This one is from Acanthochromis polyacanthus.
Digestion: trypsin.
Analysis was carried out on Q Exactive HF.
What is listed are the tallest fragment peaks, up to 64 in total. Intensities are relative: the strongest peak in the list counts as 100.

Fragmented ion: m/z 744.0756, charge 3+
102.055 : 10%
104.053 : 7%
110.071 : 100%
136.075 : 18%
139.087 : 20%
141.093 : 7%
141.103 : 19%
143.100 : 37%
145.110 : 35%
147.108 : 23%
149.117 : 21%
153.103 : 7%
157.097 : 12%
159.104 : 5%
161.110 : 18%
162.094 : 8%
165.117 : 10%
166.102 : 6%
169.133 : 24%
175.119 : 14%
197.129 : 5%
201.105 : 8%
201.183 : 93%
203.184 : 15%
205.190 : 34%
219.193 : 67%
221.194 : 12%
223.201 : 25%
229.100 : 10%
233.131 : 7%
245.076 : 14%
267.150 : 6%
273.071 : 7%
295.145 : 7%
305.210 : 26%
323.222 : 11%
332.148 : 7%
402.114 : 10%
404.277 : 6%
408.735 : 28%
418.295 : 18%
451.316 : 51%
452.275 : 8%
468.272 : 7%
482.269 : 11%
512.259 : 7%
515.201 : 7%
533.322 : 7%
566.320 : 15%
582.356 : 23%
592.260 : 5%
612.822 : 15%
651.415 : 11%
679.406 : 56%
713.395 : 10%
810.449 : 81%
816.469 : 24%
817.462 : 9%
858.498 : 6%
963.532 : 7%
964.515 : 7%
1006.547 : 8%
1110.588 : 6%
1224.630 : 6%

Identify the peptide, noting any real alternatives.
(itraq8)-FGGLHFFNPVPMMK(itraq8)
ID confidence: 99%
Could also be: none found

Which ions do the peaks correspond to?
110.071: imm. H | 810.449: y4 | 679.406: b4 | 451.316: y1 | 408.735: b5^2 | 305.210: whole tag | 816.469: b5 | 582.356: y2 | 566.320: b3 | 612.822: b8^2 | 482.269: b6^2 | 713.395: y3 | 452.275: b1 | 963.532: b6 | 104.053: imm. M | 1110.588: b7 | 1224.630: b8